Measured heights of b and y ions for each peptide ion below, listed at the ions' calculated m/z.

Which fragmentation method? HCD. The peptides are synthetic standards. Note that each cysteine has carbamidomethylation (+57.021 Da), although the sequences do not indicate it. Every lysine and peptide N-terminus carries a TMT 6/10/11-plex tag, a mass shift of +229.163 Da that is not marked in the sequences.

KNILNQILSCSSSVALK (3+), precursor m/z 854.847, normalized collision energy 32
1. 376.276,290 <y1>
2. 407.781,100 <b3^2>
3. 464.323,90 <b4^2>
4. 489.360,220 <y2>
5. 521.345,150 <b5^2>
6. 560.397,420 <y3>
7. 585.374,1000 <b6^2>
8. 587.428,20 <b1>
9. 641.916,860 <b7^2>
10. 659.465,160 <y4>
11. 698.458,660 <b8^2>
12. 701.471,20 <b2>
13. 741.974,270 <b9^2>
14. 746.497,180 <y5>
15. 814.555,30 <b3>
16. 821.989,80 <b10^2>
17. 833.529,200 <y6>
18. 865.505,110 <b11^2>
19. 909.021,80 <b12^2>
20. 920.561,210 <y7>
21. 927.639,50 <b4>
22. 952.537,100 <b13^2>
23. 1002.072,60 <b14^2>
24. 1037.590,70 <b15^2>
25. 1041.682,50 <b5>
26. 1080.592,120 <y8>
27. 1094.132,30 <b16^2>
28. 1167.624,280 <y9>
29. 1169.741,50 <b6>
30. 1280.708,150 <y10>
31. 1282.825,30 <b7>
32. 1393.792,30 <y11>

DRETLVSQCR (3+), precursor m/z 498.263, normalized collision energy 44
1. 175.119,710 <y1>
2. 251.153,380 <b2^2>
3. 315.674,110 <b3^2>
4. 335.150,170 <y2>
5. 345.197,330 <b1>
6. 366.198,280 <b4^2>
7. 422.740,320 <b5^2>
8. 463.208,150 <y3>
9. 472.274,280 <b6^2>
10. 501.298,40 <b2>
11. 515.790,190 <b7^2>
12. 550.240,1000 <y4>
13. 574.796,130 <y9^2>
14. 579.819,70 <b8^2>
15. 649.309,570 <y5>
16. 731.389,60 <b4>
17. 762.393,200 <y6>
18. 844.473,70 <b5>
19. 863.440,140 <y7>
20. 943.541,30 <b6>
21. 992.483,100 <y8>

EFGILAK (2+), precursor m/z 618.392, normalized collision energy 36
1. 359.213,1000 <b1>
2. 376.276,920 <y1>
3. 447.313,760 <y2>
4. 506.281,500 <b2>
5. 560.397,900 <y3>
6. 563.303,690 <b3>
7. 673.481,150 <y4>
8. 676.387,830 <b4>
9. 730.502,590 <y5>
10. 789.471,550 <b5>
11. 860.508,410 <b6>
12. 877.571,910 <y6>

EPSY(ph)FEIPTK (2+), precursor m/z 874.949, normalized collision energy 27
1. 359.213,1000 <b1>
2. 376.276,120 <y1>
3. 456.266,10 <b2>
4. 477.323,20 <y2>
5. 543.298,30 <b3>
6. 574.376,930 <y3>
7. 687.460,160 <y4>
8. 695.846,160 <y9^2>
9. 786.327,50 <b4>
10. 816.503,50 <y5>
11. 933.396,30 <b5>
12. 963.571,60 <y6>
13. 1062.438,160 <b6>
14. 1175.522,470 <b7>
15. 1272.575,10 <b8>
16. 1293.633,30 <y8>
17. 1390.686,470 <y9>